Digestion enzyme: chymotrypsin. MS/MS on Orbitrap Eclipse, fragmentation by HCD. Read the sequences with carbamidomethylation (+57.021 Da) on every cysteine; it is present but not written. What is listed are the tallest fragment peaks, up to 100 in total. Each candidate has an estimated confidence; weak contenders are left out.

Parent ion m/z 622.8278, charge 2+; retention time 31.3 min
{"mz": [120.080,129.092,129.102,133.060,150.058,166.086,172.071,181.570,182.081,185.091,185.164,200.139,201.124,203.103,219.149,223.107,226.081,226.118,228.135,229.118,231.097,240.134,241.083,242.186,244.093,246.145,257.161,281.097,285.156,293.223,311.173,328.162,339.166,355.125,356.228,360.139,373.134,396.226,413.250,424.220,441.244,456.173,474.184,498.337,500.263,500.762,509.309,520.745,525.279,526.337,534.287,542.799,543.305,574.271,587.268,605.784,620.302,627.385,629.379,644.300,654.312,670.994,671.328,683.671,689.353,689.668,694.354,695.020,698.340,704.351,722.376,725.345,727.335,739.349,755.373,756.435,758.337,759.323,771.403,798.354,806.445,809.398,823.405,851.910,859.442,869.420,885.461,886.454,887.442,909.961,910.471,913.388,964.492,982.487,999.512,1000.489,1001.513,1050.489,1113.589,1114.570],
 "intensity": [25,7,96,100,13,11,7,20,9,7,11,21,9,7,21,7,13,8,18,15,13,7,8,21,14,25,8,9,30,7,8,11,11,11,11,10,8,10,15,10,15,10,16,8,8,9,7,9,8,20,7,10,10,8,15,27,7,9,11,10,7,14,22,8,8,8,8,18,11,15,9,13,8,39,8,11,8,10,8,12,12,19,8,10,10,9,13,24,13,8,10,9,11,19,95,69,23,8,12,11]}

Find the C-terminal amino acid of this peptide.
Residue: asparagine (N).

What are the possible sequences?
#1 LKNGITEENLN [98%]

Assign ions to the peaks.
133.060: y1, 228.135: y2-H2O, 229.118: y2-NH3, 242.186: b2, 246.145: y2, 285.156: internal NGI, 355.125: internal EEN-H2O, 356.228: b3, 360.139: internal TEE, 373.134: internal EEN, 396.226: b4-NH3, 413.250: b4, 474.184: internal TEEN, 498.337: a5, 500.263: b9++, 500.762: b9++ M+1, 509.309: b5-NH3, 526.337: b5, 627.385: b6, 756.435: b7, 885.461: b8, 982.487: b9-NH3, 999.512: b9